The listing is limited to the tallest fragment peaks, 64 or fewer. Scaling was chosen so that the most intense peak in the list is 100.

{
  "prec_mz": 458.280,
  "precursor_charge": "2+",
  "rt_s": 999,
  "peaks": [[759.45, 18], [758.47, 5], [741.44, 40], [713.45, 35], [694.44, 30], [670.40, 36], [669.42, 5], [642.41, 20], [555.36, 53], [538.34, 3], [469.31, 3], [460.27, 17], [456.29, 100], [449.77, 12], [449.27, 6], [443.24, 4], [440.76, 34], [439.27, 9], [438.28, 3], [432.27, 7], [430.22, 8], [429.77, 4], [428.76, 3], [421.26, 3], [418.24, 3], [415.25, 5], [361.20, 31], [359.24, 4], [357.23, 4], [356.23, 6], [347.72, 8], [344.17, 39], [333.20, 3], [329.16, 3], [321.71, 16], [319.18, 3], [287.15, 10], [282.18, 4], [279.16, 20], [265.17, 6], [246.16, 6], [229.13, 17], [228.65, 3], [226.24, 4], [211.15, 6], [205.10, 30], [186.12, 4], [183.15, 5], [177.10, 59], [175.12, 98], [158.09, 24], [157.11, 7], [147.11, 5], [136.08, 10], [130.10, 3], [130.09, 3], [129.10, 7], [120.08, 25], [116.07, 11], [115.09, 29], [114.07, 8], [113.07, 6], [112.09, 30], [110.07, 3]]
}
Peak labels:
112.09 → R-NH3 immonium
120.08 → F immonium
157.11 → y1-H2O
158.09 → y1-NH3
175.12 → y1
177.10 → a2
205.10 → b2
228.65 → y4 2+
229.13 → y2-NH3
246.16 → y2
279.16 → b5 2+
282.18 → int PLA
333.20 → a3
344.17 → b3-NH3
347.72 → y6-NH3 2+
356.23 → y6 2+
359.24 → y3
361.20 → b3
421.26 → y7-NH3 2+
429.77 → y7 2+
432.27 → a4
438.28 → y4-H2O
439.27 → y4-NH3
443.24 → b4-NH3
449.27 → precursor-H2O 2+
449.77 → precursor-NH3 2+
456.29 → y4
460.27 → b4
538.34 → y5-NH3
555.36 → y5
642.41 → a6
670.40 → b6
694.44 → y6-NH3
713.45 → a7
741.44 → b7
Peptide call: GFRVPLAR (confidence 99%)
Modifications: none
Chemical formula: C42H70N14O9
Bonds covered: 7 of 7
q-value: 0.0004
Residues the ladder does not order: none

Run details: Proteolytic enzyme: trypsin. The measurements were made on Orbitrap Exploris 480.